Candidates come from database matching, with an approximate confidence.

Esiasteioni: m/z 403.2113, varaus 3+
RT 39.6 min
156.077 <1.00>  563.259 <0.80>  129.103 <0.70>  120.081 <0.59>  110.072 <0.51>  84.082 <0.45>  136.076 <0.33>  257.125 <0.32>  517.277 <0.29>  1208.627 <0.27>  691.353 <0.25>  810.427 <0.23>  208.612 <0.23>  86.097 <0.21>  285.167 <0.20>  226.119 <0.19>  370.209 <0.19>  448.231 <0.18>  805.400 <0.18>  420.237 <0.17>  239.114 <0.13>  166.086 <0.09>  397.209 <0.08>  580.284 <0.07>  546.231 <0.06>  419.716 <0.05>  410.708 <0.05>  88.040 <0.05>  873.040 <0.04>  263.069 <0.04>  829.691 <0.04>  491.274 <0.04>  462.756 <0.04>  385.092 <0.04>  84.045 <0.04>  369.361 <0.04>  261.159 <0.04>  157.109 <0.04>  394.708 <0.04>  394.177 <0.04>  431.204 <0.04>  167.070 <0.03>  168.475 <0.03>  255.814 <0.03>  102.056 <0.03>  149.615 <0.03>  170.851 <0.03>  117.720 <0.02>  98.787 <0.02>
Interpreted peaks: 156.08 y1, 257.13 y2, 370.21 y3, 517.28 y4, 285.17 b2, 448.23 b3, 563.26 b4, 691.35 b5, 419.72 b6++, 239.11 y2-H2O, 431.20 b3-NH3, 546.23 b4-NH3, 410.71 b6-H2O++, 420.24 a3, 397.21 precursor-H2O+++, 261.16 internal FL, 84.05 imm. Q-NH3, 84.08 imm. K-NH3, 86.10 imm. L/I, 88.04 imm. D, 110.07 imm. H, 120.08 imm. F, 136.08 imm. Y
Putative peptide: RQYDKFLTH (prob. 99%)
Mods: none; Chemical formula: C55H82N16O15; Precursor error: -2.1 ppm; Cleavages seen: 7 of 8; Organism: Homo sapiens; Observed mass: 1206.612 Da; Order not shown by the fragments: R1-Q2

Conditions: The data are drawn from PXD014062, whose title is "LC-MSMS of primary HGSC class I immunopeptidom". Sampled organism(s): Homo sapiens. Survey of the MHC class I immunopeptidome of primary high-grade serous ovarian cancer tumors to find tumor-specific antigens, including those from non-exonic and aberrantly expressed sequences. Each tumor was analysed separately, with some tumors injected twice; there are no treatment or control groups. Sample conditions: material: ovarian tumor tissue; clinical group: high-grade serous ovarian carcinoma; extract: MHC class I immunoprecipitated peptides (W6/32). The peptides went into the measurement without being digested by a protease. Instrument = Q Exactive HF.